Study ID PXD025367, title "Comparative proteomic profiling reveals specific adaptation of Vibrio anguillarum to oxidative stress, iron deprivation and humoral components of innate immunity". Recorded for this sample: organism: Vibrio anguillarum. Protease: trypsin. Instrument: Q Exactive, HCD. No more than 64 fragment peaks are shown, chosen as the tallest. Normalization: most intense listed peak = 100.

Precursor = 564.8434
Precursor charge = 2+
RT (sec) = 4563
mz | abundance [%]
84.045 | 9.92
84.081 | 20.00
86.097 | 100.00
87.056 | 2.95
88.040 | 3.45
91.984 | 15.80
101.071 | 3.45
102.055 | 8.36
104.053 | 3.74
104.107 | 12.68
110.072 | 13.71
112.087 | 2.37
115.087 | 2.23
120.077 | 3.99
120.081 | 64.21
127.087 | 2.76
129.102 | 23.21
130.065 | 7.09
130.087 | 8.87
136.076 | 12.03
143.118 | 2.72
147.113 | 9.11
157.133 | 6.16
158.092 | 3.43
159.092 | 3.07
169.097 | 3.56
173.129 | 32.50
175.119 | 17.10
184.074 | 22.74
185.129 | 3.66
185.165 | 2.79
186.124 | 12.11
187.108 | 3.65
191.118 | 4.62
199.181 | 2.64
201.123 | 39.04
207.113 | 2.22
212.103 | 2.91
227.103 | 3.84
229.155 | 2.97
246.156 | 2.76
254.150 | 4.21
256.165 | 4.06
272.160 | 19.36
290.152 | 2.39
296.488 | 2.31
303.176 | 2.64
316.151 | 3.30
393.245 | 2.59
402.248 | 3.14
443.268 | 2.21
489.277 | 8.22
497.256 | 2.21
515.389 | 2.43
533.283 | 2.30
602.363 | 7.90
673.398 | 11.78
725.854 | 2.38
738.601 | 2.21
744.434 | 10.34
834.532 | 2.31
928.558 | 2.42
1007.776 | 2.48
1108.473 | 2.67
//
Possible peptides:
1) SLALAALSVGAR | 99%
Matched intensity: 47%; Cleavages seen: 10 of 11; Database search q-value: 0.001; Measured neutral mass: 1127.672 Da
Explained peaks:
- immonium L/I, 86.10
- immonium R-NH3, 112.09
- int LA-CO, 157.13
- y1-NH3, 158.09
- int SV-H2O, 169.10
- a2, 173.13
- y1, 175.12
- int LA, 185.13
- int SV, 187.11
- b2, 201.12
- y2, 246.16
- b3-H2O, 254.15
- int ALA, 256.17
- b3, 272.16
- y3, 303.18
- y4, 402.25
- y5, 489.28
- y6, 602.36
- y7, 673.40
- y8, 744.43
- y10, 928.56